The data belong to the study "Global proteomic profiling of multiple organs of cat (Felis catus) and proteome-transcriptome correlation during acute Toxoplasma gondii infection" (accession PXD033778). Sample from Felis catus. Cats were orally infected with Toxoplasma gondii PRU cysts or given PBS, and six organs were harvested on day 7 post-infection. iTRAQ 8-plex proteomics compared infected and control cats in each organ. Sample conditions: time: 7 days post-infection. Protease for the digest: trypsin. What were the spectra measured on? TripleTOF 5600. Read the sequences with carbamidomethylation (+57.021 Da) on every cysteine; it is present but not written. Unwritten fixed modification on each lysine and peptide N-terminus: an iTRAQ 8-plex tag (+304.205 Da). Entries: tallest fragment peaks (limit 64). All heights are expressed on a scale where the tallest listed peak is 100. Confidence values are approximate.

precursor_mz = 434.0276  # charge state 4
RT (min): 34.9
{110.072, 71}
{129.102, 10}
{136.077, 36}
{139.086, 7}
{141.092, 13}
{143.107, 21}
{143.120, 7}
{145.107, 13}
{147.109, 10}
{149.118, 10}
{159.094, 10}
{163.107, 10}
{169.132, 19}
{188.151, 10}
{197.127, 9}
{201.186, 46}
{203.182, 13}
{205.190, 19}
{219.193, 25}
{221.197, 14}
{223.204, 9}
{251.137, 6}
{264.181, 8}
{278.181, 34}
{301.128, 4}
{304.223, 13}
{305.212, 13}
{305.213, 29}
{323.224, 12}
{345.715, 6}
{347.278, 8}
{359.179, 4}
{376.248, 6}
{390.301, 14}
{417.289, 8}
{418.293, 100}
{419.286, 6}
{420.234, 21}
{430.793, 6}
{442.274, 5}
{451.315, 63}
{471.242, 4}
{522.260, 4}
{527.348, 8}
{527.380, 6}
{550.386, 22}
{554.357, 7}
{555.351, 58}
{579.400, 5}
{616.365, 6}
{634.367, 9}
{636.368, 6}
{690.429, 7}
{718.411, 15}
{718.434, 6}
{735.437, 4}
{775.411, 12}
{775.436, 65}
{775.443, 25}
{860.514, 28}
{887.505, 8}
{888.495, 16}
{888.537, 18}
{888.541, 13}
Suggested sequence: LHYGLPVVVK
Probability: 99%
Modifications: only the fixed ones; Calculated monoisotopic mass: 1732.0861 Da; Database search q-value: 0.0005; Protein: Catenin beta 1 (CTNNB1, A0ABI7WMP4); Location: 489-498; Order not shown by the fragments: P6-V8
Explained peaks:
m/z 110.072: imm(H)
m/z 136.077: imm(Y)
m/z 169.132: int(PV-CO)
m/z 197.127: int(PV)
m/z 278.181: b2++
m/z 301.128: int(HY)
m/z 305.212: intact tag
m/z 390.301: a1+
m/z 418.293: b1+
m/z 451.315: y1+
m/z 550.386: y2+
m/z 555.351: b2+
m/z 690.429: a3+
m/z 718.411: b3+
m/z 775.443: b4+
m/z 888.537: b5+